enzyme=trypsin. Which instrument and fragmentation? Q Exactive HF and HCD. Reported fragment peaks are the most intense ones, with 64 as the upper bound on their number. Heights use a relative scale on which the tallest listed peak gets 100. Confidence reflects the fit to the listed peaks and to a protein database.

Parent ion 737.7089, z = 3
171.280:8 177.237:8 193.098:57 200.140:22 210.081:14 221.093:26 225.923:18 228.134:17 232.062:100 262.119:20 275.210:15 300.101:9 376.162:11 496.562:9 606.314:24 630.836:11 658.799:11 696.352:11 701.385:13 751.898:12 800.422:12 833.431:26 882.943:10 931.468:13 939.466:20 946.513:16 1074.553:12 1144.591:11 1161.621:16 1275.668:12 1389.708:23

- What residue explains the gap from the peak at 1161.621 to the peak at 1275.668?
  With a residue mass of 114.043, asparagine (N) matches the gap of 114.047.

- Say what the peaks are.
  m/z 193.098: a2
m/z 200.140: internal IN-CO
m/z 221.093: b2
m/z 228.134: internal IN
m/z 262.119: internal NF
m/z 275.210: y2
m/z 376.162: internal NFN
m/z 606.314: y5
m/z 701.385: y6-H2O
m/z 751.898: y13++
m/z 800.422: y14-NH3++
m/z 833.431: y7
m/z 939.466: y16++
m/z 946.513: y8
m/z 1144.591: y10-NH3
m/z 1161.621: y10
m/z 1275.668: y11
m/z 1389.708: y12

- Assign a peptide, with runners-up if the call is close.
  * GYINFNINNSQLNISEDKK [0.99]

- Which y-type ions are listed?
  y2, y5, y7, y8, y10, y11, y12, y13 and y16.

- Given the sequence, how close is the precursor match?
  A theoretical m/z of 737.7062 puts the error at +3.7 ppm.